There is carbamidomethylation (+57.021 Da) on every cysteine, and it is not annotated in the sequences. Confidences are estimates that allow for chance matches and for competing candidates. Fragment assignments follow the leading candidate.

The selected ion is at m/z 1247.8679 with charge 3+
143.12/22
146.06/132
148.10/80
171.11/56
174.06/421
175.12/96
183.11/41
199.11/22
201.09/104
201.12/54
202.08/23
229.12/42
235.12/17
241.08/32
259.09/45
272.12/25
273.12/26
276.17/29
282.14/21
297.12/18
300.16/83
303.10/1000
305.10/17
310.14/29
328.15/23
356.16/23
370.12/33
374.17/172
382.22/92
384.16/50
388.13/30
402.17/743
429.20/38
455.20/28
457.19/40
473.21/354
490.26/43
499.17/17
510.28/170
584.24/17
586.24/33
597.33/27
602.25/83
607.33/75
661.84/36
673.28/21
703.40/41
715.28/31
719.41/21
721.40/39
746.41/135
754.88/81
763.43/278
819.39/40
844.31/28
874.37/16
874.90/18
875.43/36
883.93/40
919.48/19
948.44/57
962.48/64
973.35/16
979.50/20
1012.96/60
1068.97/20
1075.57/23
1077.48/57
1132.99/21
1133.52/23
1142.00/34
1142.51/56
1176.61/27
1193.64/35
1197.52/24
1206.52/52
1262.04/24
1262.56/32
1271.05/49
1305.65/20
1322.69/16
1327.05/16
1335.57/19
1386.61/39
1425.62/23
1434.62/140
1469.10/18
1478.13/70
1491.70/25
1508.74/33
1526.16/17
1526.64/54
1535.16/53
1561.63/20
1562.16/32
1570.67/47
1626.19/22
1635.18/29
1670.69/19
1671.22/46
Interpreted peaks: 175.12 [y1 +R]; 276.17 [y2 +T]; 510.28 [y4 +PH]; 763.43 [y6 +PR]; 382.22 [y6++]; 979.50 [y8 +SE]; 490.26 [y8++]; 1193.64 [y10 +TI]; 597.33 [y10++]; 1322.69 [y11 +E]; 661.84 [y11++]; 1508.74 [y13 +GE]; 754.88 [y13++]; 819.39 [y14++ +E]; 883.93 [y15++ +E]; 948.44 [y16++ +E]; 1012.96 [y17++ +E]; 1077.48 [y18++ +E]; 1142.00 [y19++ +E]; 1206.52 [y20++ +E]; 1271.05 [y21++ +E]; 1335.57 [y22++ +E]; 1434.62 [y24++ +PT]; 1478.13 [y25++ +S]; 1535.16 [y26++ +N]; 1570.67 [y27++ +A]; 1635.18 [y28++ +E]; 1670.69 [y29++ +A]; 174.06 [b1 +[Acetyl]-M]; 303.10 [b2 +E]; 402.17 [b3 +V]; 473.21 [b4 +A]; 602.25 [b5 +E]; 673.28 [b6 +A]; 874.37 [b8 +NS]; 746.41 [y6-NH3]; 875.43 [y7-NH3]; 962.48 [y8-NH3]; 1075.57 [y9-NH3]; 1176.61 [y10-NH3]; 1305.65 [y11-NH3]; 1491.70 [y13-NH3]; 1068.97 [y18-NH3++]; 1132.99 [y19-H2O++]; 1197.52 [y20-H2O++]; 1262.04 [y21-H2O++]; 1327.05 [y22-NH3++]; 1425.62 [y24-H2O++]; 1469.10 [y25-H2O++]; 1526.16 [y26-H2O++]; 1526.64 [y26-NH3++]; 1562.16 [y27-NH3++]; 1626.19 [y28-H2O++]; 384.16 [b3-H2O]; 455.20 [b4-H2O]; 584.24 [b5-H2O]; 146.06 [a1]; 374.17 [a3]; 143.12 [internal VA-CO]; 171.11 [internal VA]; 183.11 [internal IS-H2O]; 199.11 [internal PT]; 201.09 [internal AE]; 201.12 [internal IS]; 202.08 [internal NS]; 229.12 [internal EV]; 235.12 [internal PH]; 241.08 [internal EE-H2O]; 259.09 [internal EE]; 272.12 [internal AEA]; 273.12 [internal ANS]; 282.14 [internal EVA-H2O]; 300.16 [internal EVA]; 310.14 [internal PTE-H2O]; 328.15 [internal PTE]; 370.12 [internal EEE-H2O]; 388.13 [internal EEE]; 429.20 [internal EVAE]; 457.19 [internal PTEE]; 586.24 [internal PTEEE]; 715.28 [internal PTEEEE]; 1142.51 [y19++ 13C]
Candidates, best first:
#1 [Acetyl]-MEVAEANSPTEEEEEEEEEGEETISEPRPHTR 0.99
Share of listed intensity explained: 92%; Protein match: BRISC and BRCA1-A complex member 1 (Babam1, Q3UI43); Protein positions: 1-32; Precursor neutral mass: 3740.582 Da

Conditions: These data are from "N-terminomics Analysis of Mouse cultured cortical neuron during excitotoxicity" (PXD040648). Taxonomy: Mus musculus. Sample details: strain: C57BL/6; material: primary cortical neurons (embryonic, 7 days in vitro); medium: neurobasal medium with B27; extract: N-terminal peptide enrichment (TAILS); fraction: fraction 1. Cleavage enzyme: trypsin. Instrument: LTQ Orbitrap; fragmentation: HCD.